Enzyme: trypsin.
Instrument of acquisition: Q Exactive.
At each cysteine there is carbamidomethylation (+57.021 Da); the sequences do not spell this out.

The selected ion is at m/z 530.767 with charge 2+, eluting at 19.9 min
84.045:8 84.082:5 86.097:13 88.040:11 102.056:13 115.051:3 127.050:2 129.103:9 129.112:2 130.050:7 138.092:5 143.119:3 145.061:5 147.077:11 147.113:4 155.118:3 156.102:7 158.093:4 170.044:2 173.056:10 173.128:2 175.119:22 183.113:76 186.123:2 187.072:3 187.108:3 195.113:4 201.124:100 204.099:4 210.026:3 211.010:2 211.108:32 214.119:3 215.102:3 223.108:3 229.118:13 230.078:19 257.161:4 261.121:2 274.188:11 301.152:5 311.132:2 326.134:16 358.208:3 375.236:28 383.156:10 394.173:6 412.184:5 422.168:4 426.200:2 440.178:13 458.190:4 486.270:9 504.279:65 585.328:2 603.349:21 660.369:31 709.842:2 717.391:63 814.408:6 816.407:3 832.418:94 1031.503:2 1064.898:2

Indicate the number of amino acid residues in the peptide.
10 residues.

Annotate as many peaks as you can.
175.119 y1 +R
274.188 y2 +V
375.236 y3 +T
504.279 y4 +E
603.349 y5 +V
660.369 y6 +G
717.391 y7 +G
832.418 y8 +D
229.118 b2 +EV
458.190 b5 +DGG
158.093 y1-NH3
257.161 y2-NH3
358.208 y3-NH3
486.270 y4-H2O
814.408 y8-H2O
211.108 b2-H2O
326.134 b3-H2O
383.156 b4-H2O
440.178 b5-H2O
102.056 a1
201.124 a2
115.051 internal GG
145.061 internal DG-CO
173.056 internal DG
187.108 internal VD-CO
214.119 internal GGV
215.102 internal VD
230.078 internal DGG
84.045 E-H2O immonium
88.040 D immonium

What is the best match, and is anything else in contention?
EVDGGVETVR
Probability: 99%

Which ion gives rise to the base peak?
The peak at m/z 201.124 is a2: the first 2 residues (EV), charge 1+, minus CO.